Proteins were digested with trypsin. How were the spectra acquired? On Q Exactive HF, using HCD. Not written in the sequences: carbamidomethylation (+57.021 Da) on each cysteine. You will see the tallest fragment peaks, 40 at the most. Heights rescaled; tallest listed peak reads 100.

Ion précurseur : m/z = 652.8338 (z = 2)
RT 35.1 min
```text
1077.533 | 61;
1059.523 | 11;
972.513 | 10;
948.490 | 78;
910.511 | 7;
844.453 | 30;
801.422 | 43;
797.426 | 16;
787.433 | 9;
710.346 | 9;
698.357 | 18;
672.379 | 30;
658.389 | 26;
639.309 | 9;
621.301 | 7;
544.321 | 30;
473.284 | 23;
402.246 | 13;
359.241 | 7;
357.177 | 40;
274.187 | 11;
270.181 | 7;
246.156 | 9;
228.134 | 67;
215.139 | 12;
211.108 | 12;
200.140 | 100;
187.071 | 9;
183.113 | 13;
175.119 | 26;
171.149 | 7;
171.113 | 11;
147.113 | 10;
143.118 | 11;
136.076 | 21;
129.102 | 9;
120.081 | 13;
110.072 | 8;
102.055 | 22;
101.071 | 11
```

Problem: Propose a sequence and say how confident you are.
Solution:
* NLEFEQAAQVR | near certain, 99%

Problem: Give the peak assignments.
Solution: 175.119 [y1]; 274.187 [y2]; 402.246 [y3]; 473.284 [y4]; 544.321 [y5]; 672.379 [y6]; 801.422 [y7]; 948.490 [y8]; 1077.533 [y9]; 228.134 [b2]; 357.177 [b3]; 1059.523 [y9-18]; 211.108 [b2-17]; 200.140 [a2]; 101.071 [Q immonium]; 102.055 [E immonium]; 120.081 [F immonium]

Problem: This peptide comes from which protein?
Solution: UvrABC system protein B (uvrB, Q0KCH8), residues 662 to 672.